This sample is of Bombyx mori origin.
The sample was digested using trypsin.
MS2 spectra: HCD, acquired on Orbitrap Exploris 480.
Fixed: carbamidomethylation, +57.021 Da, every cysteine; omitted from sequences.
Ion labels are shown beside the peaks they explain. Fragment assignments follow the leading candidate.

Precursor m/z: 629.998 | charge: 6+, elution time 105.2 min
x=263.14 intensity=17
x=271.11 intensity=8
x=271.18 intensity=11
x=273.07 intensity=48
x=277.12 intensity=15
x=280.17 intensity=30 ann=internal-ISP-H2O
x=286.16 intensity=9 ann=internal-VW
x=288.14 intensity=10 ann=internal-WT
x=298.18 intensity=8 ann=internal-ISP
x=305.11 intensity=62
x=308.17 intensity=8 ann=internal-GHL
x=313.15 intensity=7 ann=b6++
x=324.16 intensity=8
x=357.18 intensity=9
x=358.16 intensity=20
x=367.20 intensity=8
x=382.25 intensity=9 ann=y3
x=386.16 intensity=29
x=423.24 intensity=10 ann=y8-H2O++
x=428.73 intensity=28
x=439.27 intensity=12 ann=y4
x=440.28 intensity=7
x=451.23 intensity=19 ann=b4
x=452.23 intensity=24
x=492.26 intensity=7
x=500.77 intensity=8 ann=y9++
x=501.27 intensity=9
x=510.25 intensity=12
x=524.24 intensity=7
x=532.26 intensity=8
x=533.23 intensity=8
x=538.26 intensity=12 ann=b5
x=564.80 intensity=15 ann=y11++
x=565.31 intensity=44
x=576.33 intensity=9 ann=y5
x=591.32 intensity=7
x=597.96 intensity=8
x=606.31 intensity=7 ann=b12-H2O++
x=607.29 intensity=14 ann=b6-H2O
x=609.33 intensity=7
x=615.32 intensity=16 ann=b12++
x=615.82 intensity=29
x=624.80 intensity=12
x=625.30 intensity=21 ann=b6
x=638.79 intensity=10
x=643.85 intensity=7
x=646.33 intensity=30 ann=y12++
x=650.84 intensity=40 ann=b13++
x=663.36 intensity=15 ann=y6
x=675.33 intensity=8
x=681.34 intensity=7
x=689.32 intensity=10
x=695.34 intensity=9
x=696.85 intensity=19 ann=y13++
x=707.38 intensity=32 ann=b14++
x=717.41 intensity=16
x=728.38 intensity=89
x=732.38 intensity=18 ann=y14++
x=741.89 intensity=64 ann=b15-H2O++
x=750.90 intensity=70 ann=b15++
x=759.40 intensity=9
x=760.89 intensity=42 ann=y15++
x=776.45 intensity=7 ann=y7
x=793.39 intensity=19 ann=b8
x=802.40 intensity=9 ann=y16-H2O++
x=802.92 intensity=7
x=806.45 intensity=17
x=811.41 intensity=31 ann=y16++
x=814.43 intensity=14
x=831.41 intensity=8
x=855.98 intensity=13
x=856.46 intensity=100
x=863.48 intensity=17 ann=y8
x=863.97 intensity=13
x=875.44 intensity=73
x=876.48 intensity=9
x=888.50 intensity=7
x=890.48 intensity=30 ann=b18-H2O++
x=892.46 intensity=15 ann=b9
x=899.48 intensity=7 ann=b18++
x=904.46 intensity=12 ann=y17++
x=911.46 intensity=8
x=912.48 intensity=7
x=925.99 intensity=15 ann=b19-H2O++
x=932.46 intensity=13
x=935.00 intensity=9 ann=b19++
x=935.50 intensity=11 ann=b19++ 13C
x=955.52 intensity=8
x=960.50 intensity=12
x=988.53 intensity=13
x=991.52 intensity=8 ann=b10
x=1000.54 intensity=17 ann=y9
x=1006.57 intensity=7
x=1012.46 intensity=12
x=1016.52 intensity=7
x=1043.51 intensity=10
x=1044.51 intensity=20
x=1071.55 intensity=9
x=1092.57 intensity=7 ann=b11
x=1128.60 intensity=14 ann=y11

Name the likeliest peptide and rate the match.
VDVHSSPAVVTHAISPLSAVWTGATYGAHSISHGHLL
Conf.: near certain
Other candidates: none found

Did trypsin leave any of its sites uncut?
Missed cleavages: none.

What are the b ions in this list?
b4, b5, b6, b8, b9, b10, b11, b12, b13, b14, b15, b18 and b19.

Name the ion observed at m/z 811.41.
mz=811.41; ion=y16++; description=the last 16 residues (TGATYGAHSISHGHLL), charge 2+